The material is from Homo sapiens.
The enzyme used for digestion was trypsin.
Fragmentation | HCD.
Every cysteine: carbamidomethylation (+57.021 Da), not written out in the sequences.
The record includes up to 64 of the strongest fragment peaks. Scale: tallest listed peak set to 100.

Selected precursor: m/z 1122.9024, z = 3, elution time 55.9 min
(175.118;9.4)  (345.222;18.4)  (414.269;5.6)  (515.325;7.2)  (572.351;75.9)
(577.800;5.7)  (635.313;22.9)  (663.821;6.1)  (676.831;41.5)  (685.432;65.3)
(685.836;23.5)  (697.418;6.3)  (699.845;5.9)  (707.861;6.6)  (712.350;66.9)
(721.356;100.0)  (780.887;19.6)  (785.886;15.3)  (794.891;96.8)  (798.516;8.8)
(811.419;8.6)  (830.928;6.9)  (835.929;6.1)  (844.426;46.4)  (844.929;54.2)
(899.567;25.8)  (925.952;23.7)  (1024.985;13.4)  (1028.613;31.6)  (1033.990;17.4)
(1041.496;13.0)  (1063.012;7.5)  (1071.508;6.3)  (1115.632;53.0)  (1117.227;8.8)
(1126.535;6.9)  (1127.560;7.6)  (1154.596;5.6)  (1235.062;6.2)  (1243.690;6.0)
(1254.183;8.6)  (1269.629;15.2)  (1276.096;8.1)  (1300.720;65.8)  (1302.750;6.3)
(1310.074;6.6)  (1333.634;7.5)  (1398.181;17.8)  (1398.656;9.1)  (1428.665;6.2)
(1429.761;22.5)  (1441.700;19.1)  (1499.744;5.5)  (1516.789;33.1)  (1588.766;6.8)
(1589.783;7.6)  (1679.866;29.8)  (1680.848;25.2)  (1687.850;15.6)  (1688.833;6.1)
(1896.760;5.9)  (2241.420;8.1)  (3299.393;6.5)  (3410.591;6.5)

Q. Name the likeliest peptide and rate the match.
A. AFLERGHTEIDTAFVYSEGQSETILGGLGLR
Confidence: 0.99

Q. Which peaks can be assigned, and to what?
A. {"b13^2": 721.356, "b14^2": 794.891, "y6": 572.351, "b13-18^2": 712.350, "y13": 1300.720, "y7": 685.432, "b15^2 isotope": 844.929, "y11": 1115.632, "b15^2": 844.426, "b12-18^2": 676.831, "y15": 1516.789, "y10": 1028.613, "y16": 1679.866, "y9": 899.567, "b16^2": 925.952, "b12^2": 685.836, "b11^2": 635.313, "y14": 1429.761, "b13": 1441.700, "y3": 345.222, "b25^2": 1398.181, "b18^2": 1033.990, "b15": 1687.850, "b14-18^2": 785.886, "b11": 1269.629, "b18-18^2": 1024.985, "b9": 1041.496, "y1": 175.118, "parent-17^3": 1117.227, "y8": 798.516, "b7": 811.419, "b23-18^2": 1276.096, "y5": 515.325, "b20^2": 1126.535, "b14": 1588.766, "y12": 1243.690, "b10^2": 577.800, "b10": 1154.596, "y15-17": 1499.744}

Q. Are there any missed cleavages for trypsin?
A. Yes: after R5 (1 in all).

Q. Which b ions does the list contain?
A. b7, b9, b10, b11, b12, b13, b14, b15, b16, b18, b20 and b25.